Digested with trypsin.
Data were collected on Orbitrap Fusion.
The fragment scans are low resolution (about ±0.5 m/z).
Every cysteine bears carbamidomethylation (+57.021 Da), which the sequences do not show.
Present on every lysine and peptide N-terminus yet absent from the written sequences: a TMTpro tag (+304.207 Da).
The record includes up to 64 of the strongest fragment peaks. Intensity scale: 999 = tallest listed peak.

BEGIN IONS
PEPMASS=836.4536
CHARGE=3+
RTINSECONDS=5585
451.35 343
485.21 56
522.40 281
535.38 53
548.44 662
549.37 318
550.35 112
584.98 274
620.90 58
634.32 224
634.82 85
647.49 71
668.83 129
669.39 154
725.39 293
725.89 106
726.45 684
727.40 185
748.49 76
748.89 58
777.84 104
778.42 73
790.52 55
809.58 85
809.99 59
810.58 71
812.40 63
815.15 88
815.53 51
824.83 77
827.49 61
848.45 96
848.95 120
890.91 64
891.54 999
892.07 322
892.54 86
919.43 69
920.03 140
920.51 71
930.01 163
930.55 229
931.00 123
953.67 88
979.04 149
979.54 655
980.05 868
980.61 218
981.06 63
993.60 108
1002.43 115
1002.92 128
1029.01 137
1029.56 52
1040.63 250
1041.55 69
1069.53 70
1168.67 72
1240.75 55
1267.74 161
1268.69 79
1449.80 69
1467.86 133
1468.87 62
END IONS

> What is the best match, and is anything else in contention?
DQGSFTEVVSISNLGM[+15.9949]AK
Reliability: secure, 99%

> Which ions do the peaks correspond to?
451.35 = y1, 522.40 = y2, 669.39 = y3, 726.45 = y4, 953.67 = y6, 1040.63 = y7, 1240.75 = y9, 620.90 = y9^2+, 980.05 = y16^2+, 548.44 = b2, 1069.53 = b7, 1168.67 = b8, 584.98 = b8^2+, 1267.74 = b9, 634.32 = b9^2+, 1467.86 = b11, 777.84 = b12^2+, 891.54 = b14^2+, 920.03 = b15^2+, 993.60 = b16^2+, 1029.01 = b17^2+, 668.83 = b10-H2O^2+, 1449.80 = b11-H2O, 725.39 = b11-H2O^2+, 549.37 = b2 M+1, 727.40 = y4 M+1, 1268.69 = b9 M+1, 1468.87 = b11 M+1

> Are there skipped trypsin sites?
None present.